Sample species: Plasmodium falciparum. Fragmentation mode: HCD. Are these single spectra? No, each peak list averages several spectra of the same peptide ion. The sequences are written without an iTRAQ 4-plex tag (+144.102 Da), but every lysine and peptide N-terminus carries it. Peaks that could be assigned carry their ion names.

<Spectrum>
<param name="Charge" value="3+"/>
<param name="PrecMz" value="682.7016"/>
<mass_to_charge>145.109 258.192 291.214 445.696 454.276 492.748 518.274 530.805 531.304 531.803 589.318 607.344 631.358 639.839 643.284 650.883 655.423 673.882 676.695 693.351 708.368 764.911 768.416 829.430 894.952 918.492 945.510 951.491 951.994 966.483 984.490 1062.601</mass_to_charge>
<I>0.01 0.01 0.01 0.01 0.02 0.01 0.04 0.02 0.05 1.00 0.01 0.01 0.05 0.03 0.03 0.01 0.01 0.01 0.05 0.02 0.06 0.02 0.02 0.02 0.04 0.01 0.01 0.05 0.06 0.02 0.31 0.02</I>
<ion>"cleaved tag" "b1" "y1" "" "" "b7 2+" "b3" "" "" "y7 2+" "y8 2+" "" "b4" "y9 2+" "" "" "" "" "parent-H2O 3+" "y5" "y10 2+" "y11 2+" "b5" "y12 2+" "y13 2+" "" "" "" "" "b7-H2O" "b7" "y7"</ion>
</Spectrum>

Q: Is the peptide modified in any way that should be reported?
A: No, none to report.

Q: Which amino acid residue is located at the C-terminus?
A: It is lysine (K).

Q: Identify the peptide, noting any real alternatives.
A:
1) LMELHTDPKEESGK	99%

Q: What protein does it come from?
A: Small ribosomal subunit protein eS1 (RPS3A, O97313), residues 228 to 241.